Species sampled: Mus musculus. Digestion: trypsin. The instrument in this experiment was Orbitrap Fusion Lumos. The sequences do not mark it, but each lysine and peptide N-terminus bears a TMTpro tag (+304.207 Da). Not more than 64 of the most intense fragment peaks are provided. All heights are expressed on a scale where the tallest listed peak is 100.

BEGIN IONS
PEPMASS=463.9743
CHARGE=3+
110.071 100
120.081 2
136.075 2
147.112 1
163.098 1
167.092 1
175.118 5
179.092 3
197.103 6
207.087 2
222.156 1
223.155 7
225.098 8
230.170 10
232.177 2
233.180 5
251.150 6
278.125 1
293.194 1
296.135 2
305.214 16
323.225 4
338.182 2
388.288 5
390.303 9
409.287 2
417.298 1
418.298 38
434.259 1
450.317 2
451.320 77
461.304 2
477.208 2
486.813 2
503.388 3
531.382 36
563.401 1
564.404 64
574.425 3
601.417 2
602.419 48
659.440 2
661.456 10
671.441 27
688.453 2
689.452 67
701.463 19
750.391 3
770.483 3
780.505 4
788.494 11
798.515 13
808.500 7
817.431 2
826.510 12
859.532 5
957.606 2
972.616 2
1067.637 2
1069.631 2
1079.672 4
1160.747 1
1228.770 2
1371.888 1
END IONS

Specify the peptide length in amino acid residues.
Its length is 7 residues.

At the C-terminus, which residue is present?
Lysine, i.e. K.

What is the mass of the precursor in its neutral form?
Mass (neutral) 1388.901 Da, computed as (m/z − 1.00728) × 3.

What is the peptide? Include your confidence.
LLASHLK
ID confidence: 99%

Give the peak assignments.
imm. H at 110.071; internal-SH-CO at 197.103; internal-SH-H2O at 207.087; internal-HL-CO at 223.155; internal-SH at 225.098; internal-HL at 251.150; internal-ASH-H2O at 278.125; internal-ASH at 296.135; cleaved tag at 305.214; internal-SHL at 338.182; a1 at 390.303; b1 at 418.298; y1 at 451.320; y6++ at 486.813; a2 at 503.388; b2 at 531.382; y2 at 564.404; a3 at 574.425; b3 at 602.419; a4 at 661.456; b4-H2O at 671.441; b4 at 689.452; y3 at 701.463; y4-H2O at 770.483; y4 at 788.494; a5 at 798.515; b5-H2O at 808.500; b5 at 826.510; y5 at 859.532; y6 at 972.616

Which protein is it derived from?
Adenine phosphoribosyltransferase (Aprt, P08030), residues 45 to 51.

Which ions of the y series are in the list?
y1, y2, y3, y4, y5 and y6.

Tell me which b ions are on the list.
b1, b2, b3, b4 and b5.

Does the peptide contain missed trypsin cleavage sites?
It has none.